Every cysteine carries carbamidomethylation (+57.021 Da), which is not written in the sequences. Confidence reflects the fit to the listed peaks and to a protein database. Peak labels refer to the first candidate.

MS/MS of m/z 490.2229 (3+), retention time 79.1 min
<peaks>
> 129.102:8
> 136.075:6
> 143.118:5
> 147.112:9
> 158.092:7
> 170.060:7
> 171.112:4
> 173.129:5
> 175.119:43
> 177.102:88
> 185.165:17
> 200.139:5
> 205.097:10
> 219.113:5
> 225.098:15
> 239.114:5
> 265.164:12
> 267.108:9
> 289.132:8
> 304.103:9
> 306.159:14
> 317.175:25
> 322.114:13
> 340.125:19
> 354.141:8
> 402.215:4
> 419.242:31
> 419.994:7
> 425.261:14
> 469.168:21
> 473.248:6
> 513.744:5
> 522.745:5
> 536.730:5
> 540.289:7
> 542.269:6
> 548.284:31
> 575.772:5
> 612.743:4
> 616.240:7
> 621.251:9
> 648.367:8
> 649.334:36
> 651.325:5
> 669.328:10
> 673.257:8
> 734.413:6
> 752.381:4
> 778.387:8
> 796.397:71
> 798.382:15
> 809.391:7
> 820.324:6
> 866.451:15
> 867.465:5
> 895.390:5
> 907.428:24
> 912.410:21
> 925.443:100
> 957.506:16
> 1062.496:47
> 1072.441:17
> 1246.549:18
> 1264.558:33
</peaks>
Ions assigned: 158.092 (y1-NH3) | 175.119 (y1) | 177.102 (a2) | 205.097 (b2) | 225.098 (internal SH) | 239.114 (internal HE-CO) | 267.108 (internal HE) | 289.132 (y2-NH3) | 306.159 (y2) | 322.114 (internal DSH-H2O) | 340.125 (internal DSH) | 354.141 (internal SHE) | 402.215 (y3-NH3) | 419.242 (y3) | 469.168 (internal DSHE) | 522.745 (y8-H2O^2+) | 548.284 (y4) | 649.334 (y5) | 673.257 (b6) | 778.387 (y6-H2O) | 796.397 (y6) | 820.324 (b7) | 907.428 (y7-H2O) | 925.443 (y7) | 1062.496 (y8) | 1246.549 (y10-H2O) | 1264.558 (y10)
Candidate peptides: {"GFDSHEFTELMR": "99%"}
PTMs: none | Cleavages seen: 9 of 11 | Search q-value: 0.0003 | Neutral mass: 1467.647 Da | Peptide ends: one end was not made by the enzyme | Stretches of unproven order: G1-F2, D3-S4

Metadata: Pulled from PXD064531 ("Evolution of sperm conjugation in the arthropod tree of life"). Recorded for this sample: organism: Cuerna striata; material: spermatostyles (pooled from several males); extract: SDS-PAGE gel slice, in-gel tryptic digest; fraction: gel slice 4. The proteins were cleaved with trypsin. Instrument | Orbitrap Fusion Lumos.